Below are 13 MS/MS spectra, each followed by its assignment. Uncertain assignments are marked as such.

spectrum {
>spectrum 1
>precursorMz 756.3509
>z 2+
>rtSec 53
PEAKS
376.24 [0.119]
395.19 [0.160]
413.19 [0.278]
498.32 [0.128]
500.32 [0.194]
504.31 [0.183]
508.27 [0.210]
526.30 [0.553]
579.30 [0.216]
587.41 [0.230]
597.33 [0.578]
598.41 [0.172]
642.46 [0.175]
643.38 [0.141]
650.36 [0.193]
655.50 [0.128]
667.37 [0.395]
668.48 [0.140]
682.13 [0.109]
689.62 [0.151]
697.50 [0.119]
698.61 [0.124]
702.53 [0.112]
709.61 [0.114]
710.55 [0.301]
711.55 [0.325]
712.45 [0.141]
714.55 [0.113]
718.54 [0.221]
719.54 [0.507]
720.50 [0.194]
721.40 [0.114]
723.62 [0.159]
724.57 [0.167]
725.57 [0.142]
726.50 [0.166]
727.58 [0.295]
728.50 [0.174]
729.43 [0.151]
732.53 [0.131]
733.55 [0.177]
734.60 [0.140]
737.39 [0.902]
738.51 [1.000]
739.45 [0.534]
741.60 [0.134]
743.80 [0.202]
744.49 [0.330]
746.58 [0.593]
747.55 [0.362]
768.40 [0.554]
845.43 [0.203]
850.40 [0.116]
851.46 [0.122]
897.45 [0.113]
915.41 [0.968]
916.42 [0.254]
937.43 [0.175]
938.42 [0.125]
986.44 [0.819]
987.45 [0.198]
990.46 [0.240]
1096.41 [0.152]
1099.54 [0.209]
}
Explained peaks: y3+ +NDK = 376.24, y4+ +Q = 504.31, y5+ +Y = 667.37, y6+ +T = 768.40, y7+ +F = 915.41, y8+ +A = 986.44, y9+ +L = 1099.54, b4+ = 413.19, b5+ +L = 526.30, b6+ +A = 597.33, b7+ +F = 744.49, b8+ +T = 845.43, y7-H2O+ = 897.45, b4-H2O+ = 395.19, b5-H2O+ = 508.27, b6-H2O+ = 579.30, b9-H2O+ = 990.46, a5+ = 498.32, y11++ or y5-NH3+ = 650.36, b6+ isotope = 598.41, y5+ isotope = 668.48, y7+ isotope = 916.42, y8+ isotope = 987.45
Peptide matches:
#1 [Delta:H(2)C(2)]-EGAELAFTYQNDK 75%

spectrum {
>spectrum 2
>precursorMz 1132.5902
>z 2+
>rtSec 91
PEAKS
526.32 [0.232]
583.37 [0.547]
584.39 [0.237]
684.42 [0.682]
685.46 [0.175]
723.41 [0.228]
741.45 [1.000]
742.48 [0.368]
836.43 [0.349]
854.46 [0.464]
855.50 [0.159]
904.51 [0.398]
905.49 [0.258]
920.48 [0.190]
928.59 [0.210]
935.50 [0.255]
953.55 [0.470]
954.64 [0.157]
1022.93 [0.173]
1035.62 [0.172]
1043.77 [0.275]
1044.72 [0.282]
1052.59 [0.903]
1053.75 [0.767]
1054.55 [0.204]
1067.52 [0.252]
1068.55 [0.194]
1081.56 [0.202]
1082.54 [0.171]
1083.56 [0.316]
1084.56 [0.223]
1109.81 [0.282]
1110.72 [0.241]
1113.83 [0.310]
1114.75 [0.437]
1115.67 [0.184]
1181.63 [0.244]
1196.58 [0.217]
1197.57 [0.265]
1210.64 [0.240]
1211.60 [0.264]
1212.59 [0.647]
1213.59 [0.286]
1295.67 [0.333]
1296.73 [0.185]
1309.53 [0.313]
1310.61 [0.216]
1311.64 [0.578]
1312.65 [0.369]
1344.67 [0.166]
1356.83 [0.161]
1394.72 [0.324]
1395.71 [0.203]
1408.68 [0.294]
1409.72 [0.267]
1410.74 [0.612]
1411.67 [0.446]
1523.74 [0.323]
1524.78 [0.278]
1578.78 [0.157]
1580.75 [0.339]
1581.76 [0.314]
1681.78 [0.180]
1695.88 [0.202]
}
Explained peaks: none made
Peptide matches: unassigned

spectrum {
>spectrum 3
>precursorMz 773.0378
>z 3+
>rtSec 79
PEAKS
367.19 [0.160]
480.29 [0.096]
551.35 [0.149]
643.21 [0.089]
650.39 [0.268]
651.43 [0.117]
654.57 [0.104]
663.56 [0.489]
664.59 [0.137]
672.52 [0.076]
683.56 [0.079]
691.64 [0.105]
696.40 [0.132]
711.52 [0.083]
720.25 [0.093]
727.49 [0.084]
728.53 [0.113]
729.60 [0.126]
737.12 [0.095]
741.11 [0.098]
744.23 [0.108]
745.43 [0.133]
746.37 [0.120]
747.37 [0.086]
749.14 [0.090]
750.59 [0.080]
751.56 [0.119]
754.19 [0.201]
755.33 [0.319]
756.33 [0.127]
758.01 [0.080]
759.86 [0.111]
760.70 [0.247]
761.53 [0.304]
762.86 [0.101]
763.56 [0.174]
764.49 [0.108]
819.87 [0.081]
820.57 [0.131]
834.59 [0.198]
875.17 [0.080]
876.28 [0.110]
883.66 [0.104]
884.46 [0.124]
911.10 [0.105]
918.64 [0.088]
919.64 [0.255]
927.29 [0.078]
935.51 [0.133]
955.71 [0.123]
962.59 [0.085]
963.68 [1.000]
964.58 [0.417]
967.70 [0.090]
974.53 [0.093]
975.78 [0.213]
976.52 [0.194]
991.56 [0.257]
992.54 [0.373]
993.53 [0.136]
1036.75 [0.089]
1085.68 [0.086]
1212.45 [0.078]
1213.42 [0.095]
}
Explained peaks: y3+ +GYK = 367.19, y4+ +I = 480.29, y5+ +A = 551.35, y6+ +V = 650.39, y7+ +I = 763.56, y8+ +G = 820.57, y9+ +N[Deamidated] = 935.51, y10+ +G = 992.54, y14++ = 696.40, b11+ = 1212.45, b12++ +L = 663.56, b16++ = 834.59, b18++ +VA = 919.64, y7-H2O+ = 745.43, y10-H2O+ = 974.53, b17-H2O++ = 875.17, y6+ isotope = 651.43, y7+ isotope = 764.49, y10+ isotope = 993.53
Peptide matches:
#1 NDGTNNFYTANLGN[Deamidated]GIVAIGYK 75%
#2 N[Deamidated]DGTNNFYTANLGNGIVAIGYK 5%
The peaks do not settle the modification site.

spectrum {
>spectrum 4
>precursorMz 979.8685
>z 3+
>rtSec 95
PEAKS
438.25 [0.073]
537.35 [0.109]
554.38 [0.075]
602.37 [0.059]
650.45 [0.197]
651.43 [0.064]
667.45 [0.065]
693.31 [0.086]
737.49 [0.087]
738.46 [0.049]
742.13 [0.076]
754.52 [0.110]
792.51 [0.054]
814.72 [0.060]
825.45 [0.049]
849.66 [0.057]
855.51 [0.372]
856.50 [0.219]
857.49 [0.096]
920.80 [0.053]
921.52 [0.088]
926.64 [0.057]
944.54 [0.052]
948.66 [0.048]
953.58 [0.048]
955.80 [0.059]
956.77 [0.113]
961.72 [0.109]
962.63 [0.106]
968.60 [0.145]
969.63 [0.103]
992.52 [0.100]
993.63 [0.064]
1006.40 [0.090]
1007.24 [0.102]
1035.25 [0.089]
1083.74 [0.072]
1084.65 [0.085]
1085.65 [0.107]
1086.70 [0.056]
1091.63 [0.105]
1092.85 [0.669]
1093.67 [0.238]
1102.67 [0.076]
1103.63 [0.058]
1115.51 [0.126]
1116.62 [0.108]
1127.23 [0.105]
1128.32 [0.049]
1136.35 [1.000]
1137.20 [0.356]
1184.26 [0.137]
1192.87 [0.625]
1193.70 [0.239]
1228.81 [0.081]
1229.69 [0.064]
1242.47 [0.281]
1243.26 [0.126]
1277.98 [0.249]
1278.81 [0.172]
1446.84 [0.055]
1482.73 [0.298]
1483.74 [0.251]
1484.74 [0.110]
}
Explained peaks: y17++ = 814.72, y19++ +VL = 920.80, y21++ +TA = 1006.40, y22++ +G = 1035.25, y23++ +N[Deamidated] = 1092.85, y24++ +S = 1136.35, y25++ +I = 1192.87, y26++ +V = 1242.47, y27++ +A = 1277.98, b6+ = 554.38, b7+ +I = 667.45, b8+ +S = 754.52, b10+ +N[Deamidated]G = 926.64, y23-H2O++ = 1083.74, y24-H2O++ = 1127.23, b5-NH3+ = 438.25, b7-NH3+ = 650.45, b8-NH3+ = 737.49, b6-NH3+ or y17-H2O+++ = 537.35, b7-NH3+ isotope = 651.43, b8-NH3+ isotope = 738.46
Peptide matches:
#1 GNLVAVISN[Deamidated]GTAVLGLGNIGALAGKPVM[Oxidation]EGK 65%
#2 GNLVAVISNGTAVLGLGN[Deamidated]IGALAGKPVM[Oxidation]EGK 5%
#3 GNLVAVISN[Deamidated]GTAVLGLGNIGALAGKP[Oxidation]VMEGK 5%
The peaks do not settle the modification site.

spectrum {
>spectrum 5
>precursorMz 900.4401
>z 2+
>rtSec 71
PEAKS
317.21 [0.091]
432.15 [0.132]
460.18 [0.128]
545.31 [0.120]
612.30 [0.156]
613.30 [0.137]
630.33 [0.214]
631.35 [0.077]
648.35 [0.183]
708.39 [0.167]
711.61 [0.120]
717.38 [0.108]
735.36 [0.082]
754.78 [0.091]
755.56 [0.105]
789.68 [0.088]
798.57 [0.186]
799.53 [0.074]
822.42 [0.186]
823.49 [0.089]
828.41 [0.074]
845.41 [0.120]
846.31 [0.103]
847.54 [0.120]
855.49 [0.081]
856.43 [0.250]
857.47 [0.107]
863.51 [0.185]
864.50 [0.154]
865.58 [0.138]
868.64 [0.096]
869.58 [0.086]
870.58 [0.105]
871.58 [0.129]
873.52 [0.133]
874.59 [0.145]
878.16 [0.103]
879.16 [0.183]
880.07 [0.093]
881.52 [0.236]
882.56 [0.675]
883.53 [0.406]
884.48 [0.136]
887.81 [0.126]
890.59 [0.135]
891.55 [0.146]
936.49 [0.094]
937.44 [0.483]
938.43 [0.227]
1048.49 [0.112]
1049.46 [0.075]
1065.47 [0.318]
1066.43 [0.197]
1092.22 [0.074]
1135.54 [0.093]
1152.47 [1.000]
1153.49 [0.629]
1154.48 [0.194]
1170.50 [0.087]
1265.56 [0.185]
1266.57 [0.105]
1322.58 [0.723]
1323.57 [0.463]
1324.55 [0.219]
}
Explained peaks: y3+ +GLK = 317.21, y4+ +D = 432.15, y5+ +L = 545.31, y6+ +Y = 708.39, y8+ +NN[Deamidated] = 937.44, y9+ +Q = 1065.47, y10+ +S = 1152.47, y11+ +L = 1265.56, y12+ +G = 1322.58, y13++ +V = 711.61, y15++ +SS = 798.57, b7+ = 648.35, b8+ +S = 735.36, y9-NH3+ = 1048.49, y10-NH3+ = 1135.54, b5-H2O+ = 460.18, b7-H2O+ = 630.33, b8-H2O+ = 717.38, b9-H2O+ = 845.41, precursor-H2O++ = 891.55, b7-H2O+ isotope = 631.35, y8+ isotope = 938.43, y9-NH3+ isotope = 1049.46, y9+ isotope = 1066.43, y10+ isotope = 1153.49, y11+ isotope = 1266.57, y12+ isotope = 1323.57
Peptide matches:
#1 GFSSVGLSQNN[Deamidated]YLDGLK 50%
#2 GFSSVGLSQN[Deamidated]NYLDGLK 45%
The peaks do not settle the modification site.

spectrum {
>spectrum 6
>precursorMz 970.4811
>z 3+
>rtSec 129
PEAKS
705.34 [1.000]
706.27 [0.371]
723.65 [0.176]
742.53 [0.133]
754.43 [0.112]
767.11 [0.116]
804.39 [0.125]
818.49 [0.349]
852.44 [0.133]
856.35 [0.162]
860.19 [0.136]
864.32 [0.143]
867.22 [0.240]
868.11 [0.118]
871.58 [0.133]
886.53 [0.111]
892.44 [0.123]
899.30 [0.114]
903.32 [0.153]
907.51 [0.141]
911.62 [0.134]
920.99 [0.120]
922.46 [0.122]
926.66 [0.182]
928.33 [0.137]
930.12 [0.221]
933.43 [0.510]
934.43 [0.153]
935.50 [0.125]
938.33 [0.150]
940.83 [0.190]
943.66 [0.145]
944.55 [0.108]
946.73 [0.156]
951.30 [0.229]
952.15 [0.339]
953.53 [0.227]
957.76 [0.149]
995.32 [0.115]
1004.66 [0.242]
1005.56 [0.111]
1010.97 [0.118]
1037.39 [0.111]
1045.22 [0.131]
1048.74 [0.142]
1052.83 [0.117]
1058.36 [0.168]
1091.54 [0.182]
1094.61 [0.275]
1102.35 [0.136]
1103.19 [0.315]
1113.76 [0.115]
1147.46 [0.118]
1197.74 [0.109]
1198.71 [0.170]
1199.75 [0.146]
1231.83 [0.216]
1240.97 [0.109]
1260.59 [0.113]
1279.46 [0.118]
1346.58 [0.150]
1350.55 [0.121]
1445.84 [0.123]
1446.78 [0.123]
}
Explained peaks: y6+ = 705.34, y7+ +L = 818.49, y8+ +D = 933.43, y10+ +SA = 1091.54, y12+ +C[Carbamidomethyl]V = 1350.55, b7+ = 804.39, b10+ +VEN[Deamidated] = 1147.46, b17++ = 953.53, b20++ +ADL = 1103.19, y23++ or b23++ = 1260.59, y6+ isotope = 706.27, y8+ isotope = 934.43
Peptide matches:
#1 FNQLATEVEN[Deamidated]TVVLC[Carbamidomethyl]VSADLPFAQSR 65%
#2 FN[Deamidated]QLATEVENTVVLC[Carbamidomethyl]VSADLPFAQSR 10%
#3 FNQLATEVENTVVLC[Carbamidomethyl]VSADLPFAQSR with an M+1 precursor 5%
#4 FNQ[Deamidated]LATEVENTVVLC[Carbamidomethyl]VSADLPFAQSR 5%

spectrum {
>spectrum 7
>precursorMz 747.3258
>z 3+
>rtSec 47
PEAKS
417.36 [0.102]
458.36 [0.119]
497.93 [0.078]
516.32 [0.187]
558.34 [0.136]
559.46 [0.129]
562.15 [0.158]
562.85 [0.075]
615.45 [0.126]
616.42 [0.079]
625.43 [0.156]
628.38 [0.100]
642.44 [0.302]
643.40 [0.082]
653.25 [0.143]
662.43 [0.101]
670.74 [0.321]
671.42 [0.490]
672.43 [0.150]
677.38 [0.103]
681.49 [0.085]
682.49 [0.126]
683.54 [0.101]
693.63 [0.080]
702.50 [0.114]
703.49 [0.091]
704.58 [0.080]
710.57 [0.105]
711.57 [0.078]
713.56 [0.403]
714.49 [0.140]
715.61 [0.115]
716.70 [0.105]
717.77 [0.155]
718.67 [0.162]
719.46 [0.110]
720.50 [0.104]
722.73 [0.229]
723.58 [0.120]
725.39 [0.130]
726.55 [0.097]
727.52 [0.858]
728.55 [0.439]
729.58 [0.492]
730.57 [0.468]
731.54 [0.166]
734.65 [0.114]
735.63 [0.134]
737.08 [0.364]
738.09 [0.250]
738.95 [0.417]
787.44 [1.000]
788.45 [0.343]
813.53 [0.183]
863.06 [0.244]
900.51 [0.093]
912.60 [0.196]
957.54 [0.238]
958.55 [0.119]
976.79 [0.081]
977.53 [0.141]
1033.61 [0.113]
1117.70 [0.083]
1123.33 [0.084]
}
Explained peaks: y3+ +EIR = 417.36, y4+ +V = 516.32, y5+ +V = 615.45, y7+ +GD = 787.44, y8+ +I = 900.51, y9+ +G = 957.54, y10+ +C[Carbamidomethyl] = 1117.70, y12++ +N[Deamidated]E = 681.49, b8++ = 497.93, b9+ +E = 1123.33, b9++ = 562.15, b10++ +C[Carbamidomethyl] = 642.44, b11++ +G = 670.74, b12++ +I = 727.52, b14++ +GD = 813.53, b15++ +V = 863.06, b16++ +V = 912.60, b18++ +EI = 1033.61, y7+ isotope = 788.45, y9+ isotope = 958.55
Peptide matches:
#1 M[Oxidation]HVHDENN[Deamidated]EC[Carbamidomethyl]GIGDVVEIR 50%
#2 M[Oxidation]HVHDEN[Deamidated]NEC[Carbamidomethyl]GIGDVVEIR 30%
#3 MHVH[Oxidation]DEN[Deamidated]NEC[Carbamidomethyl]GIGDVVEIR 10%
#4 MH[Oxidation]VHDEN[Deamidated]NEC[Carbamidomethyl]GIGDVVEIR 10%
The peaks do not settle the modification site.

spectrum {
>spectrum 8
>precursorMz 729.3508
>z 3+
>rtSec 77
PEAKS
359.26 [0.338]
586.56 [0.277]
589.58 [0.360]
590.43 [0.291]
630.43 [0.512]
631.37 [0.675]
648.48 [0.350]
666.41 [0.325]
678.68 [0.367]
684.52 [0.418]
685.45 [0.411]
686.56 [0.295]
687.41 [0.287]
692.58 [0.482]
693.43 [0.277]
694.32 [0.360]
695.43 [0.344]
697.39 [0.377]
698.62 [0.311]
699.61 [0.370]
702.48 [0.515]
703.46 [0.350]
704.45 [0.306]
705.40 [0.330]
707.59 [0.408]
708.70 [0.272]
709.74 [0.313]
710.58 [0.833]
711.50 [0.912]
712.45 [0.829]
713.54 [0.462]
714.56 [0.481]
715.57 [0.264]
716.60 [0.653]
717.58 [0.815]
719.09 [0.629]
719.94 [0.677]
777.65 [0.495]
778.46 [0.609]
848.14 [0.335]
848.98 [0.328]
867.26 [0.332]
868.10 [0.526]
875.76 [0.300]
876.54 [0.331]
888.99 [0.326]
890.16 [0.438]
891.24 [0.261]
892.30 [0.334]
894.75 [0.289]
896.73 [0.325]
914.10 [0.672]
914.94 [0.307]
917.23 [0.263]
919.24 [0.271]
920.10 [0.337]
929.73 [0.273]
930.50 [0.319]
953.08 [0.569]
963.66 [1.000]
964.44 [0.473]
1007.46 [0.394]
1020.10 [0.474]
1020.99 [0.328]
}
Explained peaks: y3+ +VIK = 359.26, y6+ +SAL = 630.43, y7+ +F = 777.65, y9+ +DD = 1007.46, y12++ +SNS = 648.48, y17++ = 919.24, b6+ = 631.37, b17++ = 914.10, b18++ +V = 963.66, b19++ +I = 1020.10, y16++ or y8-NH3+ = 875.76
Peptide matches:
#1 SM[Oxidation]ISPVVC[Carbamidomethyl]SNSDDFSALVIK with an M+1 precursor 70%
#2 SM[Oxidation]ISPVVC[Carbamidomethyl]SN[Deamidated]SDDFSALVIK 10%
#3 SMISP[Oxidation]VVC[Carbamidomethyl]SNSDDFSALVIK with an M+1 precursor 5%

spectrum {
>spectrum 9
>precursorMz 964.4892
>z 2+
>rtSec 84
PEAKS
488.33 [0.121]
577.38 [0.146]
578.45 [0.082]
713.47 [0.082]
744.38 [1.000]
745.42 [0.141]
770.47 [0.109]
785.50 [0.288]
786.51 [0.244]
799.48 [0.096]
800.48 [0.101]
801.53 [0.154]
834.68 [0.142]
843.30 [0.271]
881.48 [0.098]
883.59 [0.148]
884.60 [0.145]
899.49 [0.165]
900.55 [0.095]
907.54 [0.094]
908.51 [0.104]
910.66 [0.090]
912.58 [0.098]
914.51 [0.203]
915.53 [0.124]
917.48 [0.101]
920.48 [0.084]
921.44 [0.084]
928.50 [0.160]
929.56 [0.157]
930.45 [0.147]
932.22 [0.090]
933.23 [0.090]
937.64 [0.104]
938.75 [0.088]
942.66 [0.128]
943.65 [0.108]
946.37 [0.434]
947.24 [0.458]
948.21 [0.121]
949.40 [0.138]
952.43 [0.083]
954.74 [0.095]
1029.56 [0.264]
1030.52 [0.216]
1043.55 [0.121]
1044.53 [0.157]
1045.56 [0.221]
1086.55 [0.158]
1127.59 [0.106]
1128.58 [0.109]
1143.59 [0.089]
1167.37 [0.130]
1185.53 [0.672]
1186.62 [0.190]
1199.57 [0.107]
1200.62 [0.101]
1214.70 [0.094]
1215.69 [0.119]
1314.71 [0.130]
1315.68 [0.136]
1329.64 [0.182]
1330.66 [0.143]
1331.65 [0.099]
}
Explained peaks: y4+ = 488.33, y7+ +P[Oxidation]TV = 801.53, y9+ +DE = 1045.56, y11+ +GL = 1215.69, y12+ +D = 1330.66, b6+ = 713.47, b7+ +G = 770.47, b8+ +L = 883.59, b10+ +DE = 1127.59, y12+ isotope = 1331.65
Peptide matches:
#1 ELLEIDGLDEP[Oxidation]TVEALR 60%

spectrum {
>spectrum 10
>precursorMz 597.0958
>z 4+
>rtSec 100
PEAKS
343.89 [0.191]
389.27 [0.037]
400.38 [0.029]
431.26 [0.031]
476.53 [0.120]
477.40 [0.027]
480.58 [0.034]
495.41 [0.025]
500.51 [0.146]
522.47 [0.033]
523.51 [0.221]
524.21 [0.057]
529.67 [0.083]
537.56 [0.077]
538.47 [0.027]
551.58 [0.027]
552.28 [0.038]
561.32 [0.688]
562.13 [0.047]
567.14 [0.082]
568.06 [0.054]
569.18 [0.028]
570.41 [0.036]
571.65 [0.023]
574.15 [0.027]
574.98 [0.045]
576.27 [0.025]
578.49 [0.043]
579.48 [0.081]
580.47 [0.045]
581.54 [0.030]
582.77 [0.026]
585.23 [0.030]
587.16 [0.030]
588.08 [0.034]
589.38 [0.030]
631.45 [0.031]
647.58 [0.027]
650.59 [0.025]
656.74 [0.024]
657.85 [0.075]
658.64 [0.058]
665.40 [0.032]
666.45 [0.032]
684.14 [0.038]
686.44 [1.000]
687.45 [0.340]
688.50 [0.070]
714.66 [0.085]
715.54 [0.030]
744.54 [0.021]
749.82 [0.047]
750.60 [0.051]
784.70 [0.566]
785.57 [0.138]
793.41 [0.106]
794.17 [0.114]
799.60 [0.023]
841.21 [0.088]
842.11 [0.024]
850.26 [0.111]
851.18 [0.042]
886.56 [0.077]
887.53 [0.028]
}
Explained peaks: y4+ = 389.27, y5+ +S = 476.53, y6+ +L = 589.38, y7+ +P = 686.44, y7++ = 343.89, y8+ +L = 799.60, y9+ +S = 886.56, b6+ = 665.40, b13++ = 714.66, b15++ +AS = 793.41, b16++ +L = 850.26, b15-H2O++ = 784.70, b16-H2O++ = 841.21, y5+ isotope = 477.40, y7+ isotope = 687.45, y9+ isotope = 887.53
Peptide matches:
#1 LPAHM[Oxidation]VPVVLLQLASLPLSANGK with an M+1 precursor 75%
#2 LPAH[Oxidation]MVPVVLLQLASLPLSANGK with an M+1 precursor 10%
#3 LP[Oxidation]AHMVPVVLLQLASLPLSANGK with an M+1 precursor 10%
The peaks do not settle the modification site.

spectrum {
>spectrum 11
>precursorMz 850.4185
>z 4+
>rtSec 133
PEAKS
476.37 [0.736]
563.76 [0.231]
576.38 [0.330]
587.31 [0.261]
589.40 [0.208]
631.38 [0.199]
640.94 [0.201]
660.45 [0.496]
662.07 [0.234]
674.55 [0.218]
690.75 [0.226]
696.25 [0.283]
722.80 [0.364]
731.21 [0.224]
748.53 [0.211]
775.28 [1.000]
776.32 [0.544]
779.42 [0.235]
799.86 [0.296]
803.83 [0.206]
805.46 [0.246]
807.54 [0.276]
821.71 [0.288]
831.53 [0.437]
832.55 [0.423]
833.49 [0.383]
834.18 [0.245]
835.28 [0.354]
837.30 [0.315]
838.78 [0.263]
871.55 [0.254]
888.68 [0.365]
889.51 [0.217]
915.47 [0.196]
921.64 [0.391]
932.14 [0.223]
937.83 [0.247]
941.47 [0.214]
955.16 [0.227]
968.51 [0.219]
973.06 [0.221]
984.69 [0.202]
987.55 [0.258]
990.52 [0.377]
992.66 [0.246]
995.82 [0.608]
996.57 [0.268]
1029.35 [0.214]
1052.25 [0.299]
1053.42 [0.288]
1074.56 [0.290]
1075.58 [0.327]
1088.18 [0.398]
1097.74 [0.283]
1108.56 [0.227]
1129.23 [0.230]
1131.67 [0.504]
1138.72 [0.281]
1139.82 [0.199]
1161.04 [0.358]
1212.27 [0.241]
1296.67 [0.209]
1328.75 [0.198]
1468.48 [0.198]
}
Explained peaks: y5+ = 476.37, y6+ +L = 589.40, y7+ +A = 660.45, y8+ +D = 775.28, y9+ +L = 888.68, y11+ +DA = 1074.56, y16++ = 779.42, y20++ = 995.82, y21++ +L = 1052.25, b5+ = 576.38, b9+ = 990.52, y9-NH3+ = 871.55, b8-H2O+ = 915.47, b18-H2O++ = 968.51, y8+ isotope = 776.32, y9+ isotope = 889.51
Peptide matches:
#1 IDSLFLDEGFGTLDSETLDAALDALDALNASGK with an M+1 precursor 90%

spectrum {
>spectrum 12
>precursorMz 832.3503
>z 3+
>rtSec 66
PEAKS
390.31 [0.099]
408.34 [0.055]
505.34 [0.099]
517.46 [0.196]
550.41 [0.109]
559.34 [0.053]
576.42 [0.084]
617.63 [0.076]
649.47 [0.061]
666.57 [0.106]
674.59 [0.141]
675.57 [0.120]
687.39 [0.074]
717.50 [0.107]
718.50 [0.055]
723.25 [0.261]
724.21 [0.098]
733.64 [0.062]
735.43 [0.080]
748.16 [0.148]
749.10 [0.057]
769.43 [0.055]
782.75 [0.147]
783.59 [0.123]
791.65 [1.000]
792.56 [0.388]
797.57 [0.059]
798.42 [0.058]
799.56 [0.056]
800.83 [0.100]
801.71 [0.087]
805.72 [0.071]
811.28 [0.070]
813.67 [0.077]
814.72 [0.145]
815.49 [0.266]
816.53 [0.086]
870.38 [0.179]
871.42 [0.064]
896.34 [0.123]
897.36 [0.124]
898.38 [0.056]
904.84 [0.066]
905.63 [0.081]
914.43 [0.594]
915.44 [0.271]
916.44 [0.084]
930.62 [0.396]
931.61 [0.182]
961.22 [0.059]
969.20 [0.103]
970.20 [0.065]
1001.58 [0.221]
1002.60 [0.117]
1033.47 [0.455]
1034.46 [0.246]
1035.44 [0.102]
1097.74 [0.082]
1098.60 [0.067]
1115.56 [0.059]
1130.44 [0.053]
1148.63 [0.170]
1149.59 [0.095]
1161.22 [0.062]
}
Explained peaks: y4+ = 390.31, y5+ +D = 505.34, y6+ +A = 576.42, y8+ +M[Dioxidation]M = 870.38, y9+ +Y = 1033.47, y9++ = 517.46, y11++ +SI = 617.63, y12++ +N = 674.59, y13++ +F = 748.16, y14++ +S = 791.65, y17++ +QQV = 969.20, b6+ = 687.39, b7+ +Q = 815.49, b8+ +V = 914.43, b9+ +S = 1001.58, b10+ +F = 1148.63, b14++ = 813.67, b21++ = 1161.22, b8-NH3+ = 897.36, b12-H2O++ = 666.57, b7+ isotope = 816.53, y8+ isotope = 871.42, b8-NH3+ isotope = 898.38, b8+ isotope = 915.44, b9+ isotope = 1002.60, y9+ isotope = 1034.46, b10+ isotope = 1149.59
Peptide matches:
#1 NGEEEQQVSFNSIYM[Dioxidation]MADSGAR 45%
#2 NGEEEQQVSFNSIYMM[Dioxidation]ADSGAR 45%
The peaks do not settle the modification site.

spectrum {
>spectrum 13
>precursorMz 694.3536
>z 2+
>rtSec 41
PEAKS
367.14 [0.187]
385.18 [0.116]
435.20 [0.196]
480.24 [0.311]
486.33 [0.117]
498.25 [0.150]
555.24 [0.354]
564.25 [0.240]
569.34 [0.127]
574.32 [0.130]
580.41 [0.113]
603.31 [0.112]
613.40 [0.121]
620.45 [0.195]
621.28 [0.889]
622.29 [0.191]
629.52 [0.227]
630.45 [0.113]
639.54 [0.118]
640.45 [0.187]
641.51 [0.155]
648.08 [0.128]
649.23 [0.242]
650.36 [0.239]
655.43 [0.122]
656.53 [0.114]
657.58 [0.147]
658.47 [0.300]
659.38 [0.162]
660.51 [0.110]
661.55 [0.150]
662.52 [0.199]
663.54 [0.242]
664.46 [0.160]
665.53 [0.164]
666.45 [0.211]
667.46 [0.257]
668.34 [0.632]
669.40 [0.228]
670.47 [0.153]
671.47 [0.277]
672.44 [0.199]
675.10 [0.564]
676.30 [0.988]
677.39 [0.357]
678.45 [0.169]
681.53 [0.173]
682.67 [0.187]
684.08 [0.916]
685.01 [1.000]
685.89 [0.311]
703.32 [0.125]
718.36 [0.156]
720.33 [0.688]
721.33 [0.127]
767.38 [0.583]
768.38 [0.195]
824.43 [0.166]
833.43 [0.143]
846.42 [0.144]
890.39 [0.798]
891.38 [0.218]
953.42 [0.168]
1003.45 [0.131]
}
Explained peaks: none made
Peptide matches: unidentified

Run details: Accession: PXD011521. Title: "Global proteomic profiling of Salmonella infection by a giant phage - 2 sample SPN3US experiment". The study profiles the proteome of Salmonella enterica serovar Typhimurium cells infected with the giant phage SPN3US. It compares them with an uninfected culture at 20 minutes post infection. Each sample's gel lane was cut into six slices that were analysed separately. Proteins were cut into peptides with trypsin. MS used: LTQ Orbitrap Velos. Expect fragment mass errors of up to 0.5 m/z.